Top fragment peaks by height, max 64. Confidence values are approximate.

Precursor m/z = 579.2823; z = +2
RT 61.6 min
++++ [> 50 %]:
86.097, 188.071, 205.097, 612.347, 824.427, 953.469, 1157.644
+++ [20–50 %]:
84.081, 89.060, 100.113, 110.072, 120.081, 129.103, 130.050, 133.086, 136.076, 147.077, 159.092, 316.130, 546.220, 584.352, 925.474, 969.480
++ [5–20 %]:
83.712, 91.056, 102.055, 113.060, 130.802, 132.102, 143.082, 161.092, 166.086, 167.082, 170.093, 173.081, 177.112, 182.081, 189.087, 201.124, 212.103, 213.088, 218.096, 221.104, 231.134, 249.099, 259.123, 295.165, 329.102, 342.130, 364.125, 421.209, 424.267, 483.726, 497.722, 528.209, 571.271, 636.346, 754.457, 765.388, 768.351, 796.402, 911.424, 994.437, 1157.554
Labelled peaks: y1 205.097; y4 546.220; y8 969.480; b2 189.087; b6 612.347; b8 824.427; b9 953.469; y2-H2O 316.130; y4-H2O 528.209; a2 161.092; a6 584.352; a9 925.474; parent 1157.554; int PDE 342.130; int PRGI 424.267; int PRGIPD 636.346; immonium L/I 86.097; immonium E 102.055; immonium W 159.092
Assignment: STPRGIPDEW (0.90)
Elemental formula: C51H76N14O17 | Calculated monoisotopic mass: 1156.5513 Da | Error: -1.1 ppm | Cleavages seen: 4 of 9 | Observed mass: 1156.550 Da | Residues the ladder does not order: S1-T2, P3-I6, P7-D8

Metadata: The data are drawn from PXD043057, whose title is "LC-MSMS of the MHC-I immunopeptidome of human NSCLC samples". Species: Homo sapiens. Which protease was used? None; the peptides were measured undigested. MS/MS acquired on orbitrap.